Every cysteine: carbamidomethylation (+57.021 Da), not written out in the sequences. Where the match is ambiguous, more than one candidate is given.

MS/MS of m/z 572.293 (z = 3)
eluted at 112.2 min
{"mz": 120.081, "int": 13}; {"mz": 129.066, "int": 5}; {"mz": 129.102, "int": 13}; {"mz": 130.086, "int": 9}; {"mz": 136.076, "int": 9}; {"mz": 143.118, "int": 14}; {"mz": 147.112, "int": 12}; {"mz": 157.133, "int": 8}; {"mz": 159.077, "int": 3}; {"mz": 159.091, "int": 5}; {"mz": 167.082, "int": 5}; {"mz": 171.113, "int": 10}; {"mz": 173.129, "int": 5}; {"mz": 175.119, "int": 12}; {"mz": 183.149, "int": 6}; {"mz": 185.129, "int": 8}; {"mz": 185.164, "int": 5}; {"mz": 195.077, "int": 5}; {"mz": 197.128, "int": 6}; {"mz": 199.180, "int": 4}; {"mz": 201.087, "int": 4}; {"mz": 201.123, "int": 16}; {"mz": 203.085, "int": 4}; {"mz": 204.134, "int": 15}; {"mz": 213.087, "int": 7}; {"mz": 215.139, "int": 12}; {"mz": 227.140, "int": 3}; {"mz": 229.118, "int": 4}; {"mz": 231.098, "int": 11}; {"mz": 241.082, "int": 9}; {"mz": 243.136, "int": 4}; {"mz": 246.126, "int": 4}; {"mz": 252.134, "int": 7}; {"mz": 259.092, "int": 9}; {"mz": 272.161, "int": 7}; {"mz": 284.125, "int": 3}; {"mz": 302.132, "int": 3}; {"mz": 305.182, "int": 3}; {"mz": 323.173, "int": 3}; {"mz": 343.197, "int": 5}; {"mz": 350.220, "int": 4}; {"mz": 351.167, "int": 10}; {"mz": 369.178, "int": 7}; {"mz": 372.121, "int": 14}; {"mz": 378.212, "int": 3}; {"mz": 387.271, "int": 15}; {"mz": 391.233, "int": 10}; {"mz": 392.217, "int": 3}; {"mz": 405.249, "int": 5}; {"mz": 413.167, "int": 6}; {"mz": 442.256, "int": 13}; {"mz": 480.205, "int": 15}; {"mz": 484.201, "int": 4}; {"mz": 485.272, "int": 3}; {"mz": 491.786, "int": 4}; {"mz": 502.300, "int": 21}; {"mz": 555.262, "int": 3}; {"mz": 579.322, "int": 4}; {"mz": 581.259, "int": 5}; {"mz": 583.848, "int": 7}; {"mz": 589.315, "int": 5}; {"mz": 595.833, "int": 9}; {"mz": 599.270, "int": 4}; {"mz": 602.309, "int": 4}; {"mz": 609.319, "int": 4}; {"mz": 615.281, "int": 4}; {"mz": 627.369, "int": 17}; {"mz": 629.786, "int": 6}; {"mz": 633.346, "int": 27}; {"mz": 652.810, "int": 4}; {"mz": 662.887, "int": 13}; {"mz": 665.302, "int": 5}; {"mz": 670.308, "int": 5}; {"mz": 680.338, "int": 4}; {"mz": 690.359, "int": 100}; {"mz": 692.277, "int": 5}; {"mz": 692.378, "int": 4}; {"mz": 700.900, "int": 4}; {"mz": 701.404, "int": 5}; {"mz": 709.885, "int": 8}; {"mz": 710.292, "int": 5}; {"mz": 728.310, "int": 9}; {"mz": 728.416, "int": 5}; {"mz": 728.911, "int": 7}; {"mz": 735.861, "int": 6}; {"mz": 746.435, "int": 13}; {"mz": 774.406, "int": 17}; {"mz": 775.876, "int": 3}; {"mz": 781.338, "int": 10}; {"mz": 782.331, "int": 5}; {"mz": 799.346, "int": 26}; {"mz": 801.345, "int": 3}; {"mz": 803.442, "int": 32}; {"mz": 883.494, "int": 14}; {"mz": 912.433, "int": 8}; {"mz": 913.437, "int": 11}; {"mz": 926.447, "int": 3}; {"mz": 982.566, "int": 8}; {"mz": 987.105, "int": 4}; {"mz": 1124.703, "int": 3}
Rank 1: EPAAETEALLGMDLVR, confident, 99%
Calculated monoisotopic mass: 1713.8607 Da; Backbone bonds with an ion: 10 of 15; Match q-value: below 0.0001; Precursor neutral mass: 1713.857 Da
Peaks accounted for:
y(1)	175.119
y(4)-NH3²⁺	243.136
b(4)-H2O	351.167
b(4)	369.178
y(3)	387.271
b(5)-H2O	480.205
y(4)-NH3	485.272
y(4)	502.300
b(6)-H2O	581.259
b(6)	599.270
y(5)	633.346
y(6)	690.359
b(7)-H2O	710.292
b(7)	728.310
b(8)-H2O	781.338
b(8)	799.346
y(7)	803.442
b(9)	912.433

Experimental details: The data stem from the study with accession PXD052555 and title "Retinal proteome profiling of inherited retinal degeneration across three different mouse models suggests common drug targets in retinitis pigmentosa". The origin of the sample is Mus musculus. The sample was digested using trypsin. Spectra were recorded on Q Exactive using HCD fragmentation.